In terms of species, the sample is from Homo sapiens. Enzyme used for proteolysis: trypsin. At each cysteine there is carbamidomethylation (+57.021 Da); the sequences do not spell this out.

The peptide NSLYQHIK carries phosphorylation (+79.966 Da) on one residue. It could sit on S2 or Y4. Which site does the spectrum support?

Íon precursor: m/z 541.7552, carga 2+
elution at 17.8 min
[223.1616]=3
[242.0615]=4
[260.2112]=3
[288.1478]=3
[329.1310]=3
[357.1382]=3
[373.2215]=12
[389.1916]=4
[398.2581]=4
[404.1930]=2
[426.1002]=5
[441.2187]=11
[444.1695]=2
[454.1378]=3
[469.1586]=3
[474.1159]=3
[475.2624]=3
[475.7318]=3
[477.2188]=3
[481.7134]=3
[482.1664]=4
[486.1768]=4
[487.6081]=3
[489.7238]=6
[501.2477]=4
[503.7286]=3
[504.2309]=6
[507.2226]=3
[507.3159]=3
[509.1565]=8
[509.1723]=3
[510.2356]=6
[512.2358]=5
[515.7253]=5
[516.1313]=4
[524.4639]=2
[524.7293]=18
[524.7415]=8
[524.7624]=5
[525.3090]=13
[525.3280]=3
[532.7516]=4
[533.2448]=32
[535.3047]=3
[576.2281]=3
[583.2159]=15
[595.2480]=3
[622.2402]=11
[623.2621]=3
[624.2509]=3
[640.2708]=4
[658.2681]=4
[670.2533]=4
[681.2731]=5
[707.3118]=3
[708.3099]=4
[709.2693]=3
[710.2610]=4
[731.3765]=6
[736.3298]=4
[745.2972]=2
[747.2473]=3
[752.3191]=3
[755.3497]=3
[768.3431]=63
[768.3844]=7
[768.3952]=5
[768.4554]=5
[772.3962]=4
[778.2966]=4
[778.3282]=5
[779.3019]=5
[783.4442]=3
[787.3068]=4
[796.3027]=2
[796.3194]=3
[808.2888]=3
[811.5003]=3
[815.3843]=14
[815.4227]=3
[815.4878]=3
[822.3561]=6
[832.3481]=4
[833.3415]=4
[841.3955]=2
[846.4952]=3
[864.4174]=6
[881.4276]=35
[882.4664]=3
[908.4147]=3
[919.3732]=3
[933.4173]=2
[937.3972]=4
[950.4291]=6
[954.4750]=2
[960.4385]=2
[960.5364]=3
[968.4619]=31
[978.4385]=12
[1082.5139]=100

Agreement with y6^2 at 441.2187, y5 at 768.3431 and y6 at 881.4276 is found for Y4 but not for S2. The modification is located at Y4, i.e. NSLY[Phospho]QHIK.

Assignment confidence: 98%
Ions assigned: 768.3431 -> y5, 881.4276 -> y6, 533.2448 -> parent-NH3^2, 968.4619 -> y7, 525.3090 -> y4, 441.2187 -> y6^2, 622.2402 -> internal-LY[Phospho]QH, 509.1565 -> internal-Y[Phospho]QH, 532.7516 -> parent-H2O^2, 919.3732 -> b7-NH3, 475.7318 -> y7-H2O^2